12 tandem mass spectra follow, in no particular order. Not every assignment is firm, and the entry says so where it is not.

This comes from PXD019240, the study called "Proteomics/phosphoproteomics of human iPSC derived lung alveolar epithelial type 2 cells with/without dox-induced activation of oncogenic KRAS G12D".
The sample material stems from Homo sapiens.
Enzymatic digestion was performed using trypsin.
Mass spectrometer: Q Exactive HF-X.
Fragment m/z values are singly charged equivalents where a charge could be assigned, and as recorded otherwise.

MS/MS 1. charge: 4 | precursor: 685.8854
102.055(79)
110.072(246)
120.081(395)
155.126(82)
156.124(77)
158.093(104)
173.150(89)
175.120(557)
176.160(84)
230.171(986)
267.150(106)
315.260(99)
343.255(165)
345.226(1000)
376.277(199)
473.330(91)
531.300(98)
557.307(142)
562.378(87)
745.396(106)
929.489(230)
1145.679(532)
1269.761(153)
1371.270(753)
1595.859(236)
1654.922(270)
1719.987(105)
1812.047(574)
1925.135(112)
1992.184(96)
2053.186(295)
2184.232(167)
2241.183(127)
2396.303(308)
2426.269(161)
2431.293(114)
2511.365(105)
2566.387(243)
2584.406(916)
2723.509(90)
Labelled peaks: 110.072 = Imm-H, 158.093 = y1-NH3, 175.120 = y1, 230.171 = whole tag, 315.260 = a1, 343.255 = b1, 345.226 = y3, 557.307 = y5, 929.489 = y8, 1145.679 = b6, 1595.859 = y12, 1812.047 = b10, 1925.135 = b11, 2053.186 = b12, 2184.232 = b13, 2396.303 = b15
Proposed peptides:
- (tmt)-LAC(cam)K(tmt)VDGHK(tmt)DIQMPDGIR (0.90)

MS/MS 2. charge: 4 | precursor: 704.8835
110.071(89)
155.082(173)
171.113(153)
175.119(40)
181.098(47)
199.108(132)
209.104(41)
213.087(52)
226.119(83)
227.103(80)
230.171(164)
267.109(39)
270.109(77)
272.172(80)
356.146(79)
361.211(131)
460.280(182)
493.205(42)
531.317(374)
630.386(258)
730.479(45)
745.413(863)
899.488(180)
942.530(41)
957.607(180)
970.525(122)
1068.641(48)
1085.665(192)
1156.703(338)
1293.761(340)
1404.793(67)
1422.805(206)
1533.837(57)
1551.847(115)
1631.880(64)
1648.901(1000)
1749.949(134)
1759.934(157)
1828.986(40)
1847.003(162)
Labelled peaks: 110.071 = Imm-H, 155.082 = int PG, 171.113 = int VA, 175.119 = y1, 181.098 = int PT-H2O, 199.108 = int PT, 209.104 = int HA, 213.087 = int DP, 226.119 = int PGA, 227.103 = int PE, 230.171 = whole tag, 267.109 = int EH, 270.109 = int DPG, 272.172 = y2, 356.146 = int PEE, 361.211 = b1, 460.280 = b2, 493.205 = int PEEH, 531.317 = b3, 630.386 = b4, 730.479 = y4, 745.413 = b5, 899.488 = b7, 942.530 = a8, 957.607 = y7, 970.525 = b8, 1068.641 = y8-NH3, 1085.665 = y8, 1156.703 = y9, 1293.761 = y10, 1404.793 = y11-H2O, 1422.805 = y11, 1533.837 = y12-H2O, 1551.847 = y12, 1631.880 = y13-NH3, 1648.901 = y13, 1749.949 = y14, 1828.986 = y15-H2O, 1847.003 = y15
Proposed peptides:
- (tmt)-MVAVDPGAPTPEEHAQGAVTK(tmt)PR (0.99)

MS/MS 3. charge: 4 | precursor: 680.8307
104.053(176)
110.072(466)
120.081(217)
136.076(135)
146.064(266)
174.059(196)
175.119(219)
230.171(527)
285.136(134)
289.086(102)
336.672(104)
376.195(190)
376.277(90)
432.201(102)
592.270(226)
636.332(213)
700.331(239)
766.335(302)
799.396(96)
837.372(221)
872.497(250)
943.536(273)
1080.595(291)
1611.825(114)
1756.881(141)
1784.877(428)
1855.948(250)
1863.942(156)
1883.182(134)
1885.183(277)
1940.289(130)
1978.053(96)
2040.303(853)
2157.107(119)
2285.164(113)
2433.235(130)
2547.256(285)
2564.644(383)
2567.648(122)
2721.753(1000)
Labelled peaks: 104.053 = Imm-M, 110.072 = Imm-H, 120.081 = Imm-F, 146.064 = a1, 174.059 = b1, 175.119 = y1, 230.171 = whole tag, 289.086 = b2, 376.195 = y3, 592.270 = y5, 766.335 = y7, 837.372 = y8, 1756.881 = a15, 1784.877 = b15, 1863.942 = y18, 2157.107 = y20, 2285.164 = y21, 2547.256 = y23
Proposed peptides:
- (ac)-MDFQHRPGGK(tmt)TGSGGVASSSESNR (0.90)

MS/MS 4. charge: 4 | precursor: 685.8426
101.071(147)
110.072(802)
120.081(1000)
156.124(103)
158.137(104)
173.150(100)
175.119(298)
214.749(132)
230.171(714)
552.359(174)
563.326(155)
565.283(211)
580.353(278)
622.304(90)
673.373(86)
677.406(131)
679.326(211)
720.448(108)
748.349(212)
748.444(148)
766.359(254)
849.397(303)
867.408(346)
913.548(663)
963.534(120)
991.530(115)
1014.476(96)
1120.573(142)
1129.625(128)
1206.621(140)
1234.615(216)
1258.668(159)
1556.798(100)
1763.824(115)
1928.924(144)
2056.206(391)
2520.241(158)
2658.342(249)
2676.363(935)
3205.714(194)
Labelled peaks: 110.072 = Imm-H, 120.081 = Imm-F, 175.119 = y1, 230.171 = whole tag, 552.359 = a3, 563.326 = b3-NH3, 580.353 = b3, 677.406 = b4, 720.448 = a5, 748.444 = b5, 913.548 = y5, 963.534 = a8, 991.530 = b8, 1120.573 = b9, 1129.625 = y7, 1206.621 = a10, 1234.615 = b10, 1258.668 = y8, 1556.798 = y11-CH4SO, 1763.824 = b15-CH4SO, 1928.924 = y15-CH4SO
Proposed peptides:
- (tmt)-RGHPAGGEENM(ox)TETDAFYK(tmt)R (0.99)

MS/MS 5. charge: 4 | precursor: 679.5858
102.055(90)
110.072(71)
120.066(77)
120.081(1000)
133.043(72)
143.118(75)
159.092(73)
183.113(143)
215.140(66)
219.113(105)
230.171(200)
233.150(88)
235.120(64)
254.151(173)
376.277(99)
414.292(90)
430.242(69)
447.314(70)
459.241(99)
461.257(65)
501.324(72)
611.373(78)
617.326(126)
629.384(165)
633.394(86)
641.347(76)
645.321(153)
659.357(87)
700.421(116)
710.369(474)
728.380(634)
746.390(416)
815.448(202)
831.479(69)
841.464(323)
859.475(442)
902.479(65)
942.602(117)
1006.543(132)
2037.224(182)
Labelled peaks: 102.055 = Imm-E, 110.072 = Imm-H, 120.081 = Imm-F, 133.043 = Imm-C(cam), 159.092 = Imm-W, 230.171 = whole tag, 376.277 = y1, 447.314 = y2, 459.241 = b2, 617.326 = a3, 633.394 = y3, 645.321 = b3, 942.602 = y6
Proposed peptides:
- (tmt)-DNWFC(cam)EPC(cam)SNPHPLVWAK(tmt) (0.90)

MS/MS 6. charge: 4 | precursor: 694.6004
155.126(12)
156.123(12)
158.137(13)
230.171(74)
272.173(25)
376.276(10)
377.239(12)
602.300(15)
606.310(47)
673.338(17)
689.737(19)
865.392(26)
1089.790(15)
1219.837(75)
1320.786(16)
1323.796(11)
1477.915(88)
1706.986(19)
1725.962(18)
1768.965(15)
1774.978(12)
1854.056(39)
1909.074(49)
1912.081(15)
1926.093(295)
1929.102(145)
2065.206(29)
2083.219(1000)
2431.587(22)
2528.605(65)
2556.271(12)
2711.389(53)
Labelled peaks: 230.171 = whole tag, 272.173 = y2
Proposed peptides:
- (tmt)-RTPSSGM(ox)SSTMK(tmt)ESAFQSEPR (0.30)
- (tmt)-RTPSSGMSSTM(ox)K(tmt)ESAFQSEPR (0.30)
The fragments leave the site open.

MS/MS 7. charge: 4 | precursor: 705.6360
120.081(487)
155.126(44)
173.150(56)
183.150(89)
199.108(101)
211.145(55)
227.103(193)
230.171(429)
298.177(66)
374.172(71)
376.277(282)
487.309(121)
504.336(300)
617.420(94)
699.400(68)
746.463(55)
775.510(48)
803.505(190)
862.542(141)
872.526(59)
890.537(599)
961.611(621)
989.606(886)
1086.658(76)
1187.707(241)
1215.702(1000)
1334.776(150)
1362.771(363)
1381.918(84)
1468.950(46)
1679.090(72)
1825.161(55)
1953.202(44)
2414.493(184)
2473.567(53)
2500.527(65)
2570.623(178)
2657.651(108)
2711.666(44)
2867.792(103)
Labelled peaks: 230.171 = whole tag, 699.400 = b4
Proposed peptides:
- (tmt)-QLNNLALLC(cam)QNQGK(tmt)YEAVER (0.60)
- (tmt)-ISLHRDLGPDTRPPEC(cam)IEQK(tmt) (0.15)
The fragments do not clearly separate these candidates.

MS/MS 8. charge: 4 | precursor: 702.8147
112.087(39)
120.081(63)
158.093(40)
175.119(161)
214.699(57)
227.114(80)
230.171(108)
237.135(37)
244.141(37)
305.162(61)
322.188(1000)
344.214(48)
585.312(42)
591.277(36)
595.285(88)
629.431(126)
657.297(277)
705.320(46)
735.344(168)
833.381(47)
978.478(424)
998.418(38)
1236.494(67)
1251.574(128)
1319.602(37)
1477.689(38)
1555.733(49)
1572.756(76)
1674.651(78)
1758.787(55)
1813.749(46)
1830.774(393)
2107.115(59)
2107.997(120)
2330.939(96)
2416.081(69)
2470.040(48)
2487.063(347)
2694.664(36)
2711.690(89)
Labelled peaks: 112.087 = Imm-R-NH3, 120.081 = Imm-F, 158.093 = y1-NH3, 175.119 = y1, 230.171 = whole tag, 244.141 = int SR, 305.162 = y2-NH3, 322.188 = y2, 344.214 = b1, 591.277 = b3, 595.285 = int PRPED, 705.320 = b4, 735.344 = y7, 833.381 = b5, 978.478 = y9, 1236.494 = b8, 1319.602 = y12, 1555.733 = y14-NH3, 1572.756 = y14, 1813.749 = b13-NH3, 1830.774 = b13, 2470.040 = b20-NH3, 2487.063 = b20
Proposed peptides:
- (tmt)-NSC(cam)NQC(cam)NEPRPEDSRPSGGDFR (0.90)

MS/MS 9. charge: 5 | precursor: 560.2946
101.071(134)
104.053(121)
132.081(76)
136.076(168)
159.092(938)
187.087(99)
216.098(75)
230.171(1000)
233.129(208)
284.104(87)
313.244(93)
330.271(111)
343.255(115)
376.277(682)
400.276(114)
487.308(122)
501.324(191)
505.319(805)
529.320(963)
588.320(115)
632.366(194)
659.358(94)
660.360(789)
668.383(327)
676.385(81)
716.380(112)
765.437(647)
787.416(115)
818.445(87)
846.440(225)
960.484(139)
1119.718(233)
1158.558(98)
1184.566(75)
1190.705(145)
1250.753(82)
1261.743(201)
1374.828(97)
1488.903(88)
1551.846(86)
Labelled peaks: 101.071 = Imm-Q, 104.053 = Imm-M, 136.076 = Imm-Y, 159.092 = Imm-W, 216.098 = int NT, 230.171 = whole tag, 343.255 = b1, 376.277 = y1, 400.276 = b2, 487.308 = y2-H2O, 501.324 = a3, 505.319 = y2, 529.320 = b3, 588.320 = int DDK(tmt), 632.366 = a4, 659.358 = int ADDK(tmt), 660.360 = b4, 668.383 = y3, 716.380 = int DDK(tmt)Q, 765.437 = y4, 818.445 = a5, 846.440 = b5, 960.484 = b6, 1158.558 = b8-NH3, 1250.753 = y6, 1551.846 = y9
Proposed peptides:
- (tmt)-LGEMWNNTAADDK(tmt)QPYEK(tmt) (0.99)

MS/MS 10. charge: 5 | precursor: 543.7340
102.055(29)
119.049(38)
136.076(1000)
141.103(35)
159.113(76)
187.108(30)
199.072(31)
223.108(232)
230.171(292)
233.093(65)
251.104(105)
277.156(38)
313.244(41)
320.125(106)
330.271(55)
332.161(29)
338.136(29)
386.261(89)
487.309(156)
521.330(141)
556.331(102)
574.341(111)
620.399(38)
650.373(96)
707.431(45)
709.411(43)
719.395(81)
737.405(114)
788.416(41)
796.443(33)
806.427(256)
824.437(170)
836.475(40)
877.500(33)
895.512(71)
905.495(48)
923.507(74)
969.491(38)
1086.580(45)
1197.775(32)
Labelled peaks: 102.055 = Imm-E, 230.171 = whole tag, 1197.775 = b7
Proposed peptides:
- (tmt)-ALK(tmt)QLQGHVVDGHK(tmt)LEVR (0.60)

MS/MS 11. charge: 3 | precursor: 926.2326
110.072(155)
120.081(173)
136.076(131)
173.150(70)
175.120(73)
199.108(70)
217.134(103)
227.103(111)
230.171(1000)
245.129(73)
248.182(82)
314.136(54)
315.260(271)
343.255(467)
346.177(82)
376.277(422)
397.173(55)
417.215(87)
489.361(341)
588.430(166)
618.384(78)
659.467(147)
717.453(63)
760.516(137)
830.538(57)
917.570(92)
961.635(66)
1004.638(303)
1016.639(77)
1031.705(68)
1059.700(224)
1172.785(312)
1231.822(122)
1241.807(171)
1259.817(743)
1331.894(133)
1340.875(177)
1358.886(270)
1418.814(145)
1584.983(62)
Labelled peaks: 120.081 = Imm-F, 136.076 = Imm-Y, 199.108 = int TP, 217.134 = int PF-CO, 227.103 = int PE, 230.171 = whole tag, 245.129 = int PF, 314.136 = int PES, 315.260 = a1, 343.255 = b1, 346.177 = int TPF, 376.277 = y1, 417.215 = int PFTA, 489.361 = y2, 588.430 = y3, 618.384 = int PYK(tmt), 659.467 = y4, 717.453 = int PYK(tmt)V, 760.516 = y5, 830.538 = int PYK(tmt)VL, 917.570 = int PYK(tmt)VLS, 1004.638 = y7, 1031.705 = a5, 1059.700 = b5, 1172.785 = b6, 1231.822 = a7, 1241.807 = b7-H2O, 1259.817 = b7, 1340.875 = b8-H2O, 1358.886 = b8, 1418.814 = y11, 1584.983 = b10
Proposed peptides:
- (tmt)-LPYK(tmt)VLSVPESTPFTAVLK(tmt) (0.99)

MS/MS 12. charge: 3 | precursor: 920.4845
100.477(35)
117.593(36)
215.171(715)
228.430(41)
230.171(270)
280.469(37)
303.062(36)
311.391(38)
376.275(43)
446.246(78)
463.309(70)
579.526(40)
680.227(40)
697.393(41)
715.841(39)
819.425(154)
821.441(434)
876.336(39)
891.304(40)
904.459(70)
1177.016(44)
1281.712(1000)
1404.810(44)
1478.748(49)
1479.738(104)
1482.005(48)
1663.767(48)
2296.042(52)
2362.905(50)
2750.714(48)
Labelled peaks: 230.171 = whole tag, 376.275 = y1, 446.246 = b2, 463.309 = y2, 819.425 = b11^2+, 821.441 = y5, 904.459 = b13-H2O^2+, 1281.712 = b7, 1478.748 = y12
Proposed peptides:
- (tmt)-SEVK(tmt)TYDPSGDSTLPTC(cam)SK(tmt) (0.90)